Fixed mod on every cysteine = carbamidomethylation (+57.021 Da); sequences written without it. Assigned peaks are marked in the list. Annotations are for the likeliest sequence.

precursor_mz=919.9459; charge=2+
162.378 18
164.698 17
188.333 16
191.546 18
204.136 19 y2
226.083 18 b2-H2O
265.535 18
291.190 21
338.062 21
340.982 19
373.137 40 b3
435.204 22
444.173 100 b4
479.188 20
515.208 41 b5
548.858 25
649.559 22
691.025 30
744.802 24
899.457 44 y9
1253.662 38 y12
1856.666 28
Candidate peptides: {"(ac)-SNEAAAPEKPGQGEINGK": "90%"}
Elemental formula: C76H123N23O30; Precursor mass error: -1.8 ppm; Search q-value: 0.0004; Source protein: Heterogeneous nuclear ribonucleoprotein M isoform X1 (LOC106573572, A0A1S3MM80); Observed mass: 1837.877 Da; Order not fixed by the main ion series: S1-E3, P7-K9, P10-N16, G17-K18

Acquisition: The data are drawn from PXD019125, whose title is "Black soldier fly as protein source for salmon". Sample origin: Salmo salar. The sample: material: skin mucus; time: 7 weeks of feeding. Digestion: trypsin. The peptide ions were fragmented by HCD; the mass spectrometer was Q Exactive.